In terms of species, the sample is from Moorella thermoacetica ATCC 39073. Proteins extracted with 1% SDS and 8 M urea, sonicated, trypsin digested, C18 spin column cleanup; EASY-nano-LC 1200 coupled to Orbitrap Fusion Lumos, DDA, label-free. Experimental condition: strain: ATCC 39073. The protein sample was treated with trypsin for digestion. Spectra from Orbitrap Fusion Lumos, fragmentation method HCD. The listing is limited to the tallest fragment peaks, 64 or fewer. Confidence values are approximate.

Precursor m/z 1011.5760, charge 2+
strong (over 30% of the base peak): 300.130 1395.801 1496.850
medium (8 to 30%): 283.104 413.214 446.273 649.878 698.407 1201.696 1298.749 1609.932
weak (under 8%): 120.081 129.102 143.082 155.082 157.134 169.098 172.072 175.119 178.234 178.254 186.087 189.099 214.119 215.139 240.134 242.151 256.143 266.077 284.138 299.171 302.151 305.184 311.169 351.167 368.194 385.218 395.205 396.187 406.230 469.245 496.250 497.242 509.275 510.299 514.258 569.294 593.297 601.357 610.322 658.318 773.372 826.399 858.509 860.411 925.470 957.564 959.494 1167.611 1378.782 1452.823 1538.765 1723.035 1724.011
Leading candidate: NGQLITPPPFVGLLEGITR, high
PTMs: none
Calculated mass: 2021.1310 Da
Precursor error: +3.2 ppm
Explained intensity: 72%
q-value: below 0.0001
Peak identities:
y1 +R 175.119
y4 +GIT 446.273
y8 858.509
y11 +PFV 1201.696
y11²⁺ 601.357
y12 +P 1298.749
y12²⁺ 649.878
y13 +P 1395.801
y13²⁺ 698.407
y14 +T 1496.850
y15 +I 1609.932
b2 +NG 172.072
b3 +Q 300.130
b4 +L 413.214
y13-NH3 1378.782
b3-NH3 283.104
b4-H2O 395.205
b4-NH3 396.187
b5-NH3 509.275
b6-NH3 610.322
a4 385.218
GQ internal 186.087
IT internal 215.139
QL internal 242.151
GQL internal 299.171
imm F 120.081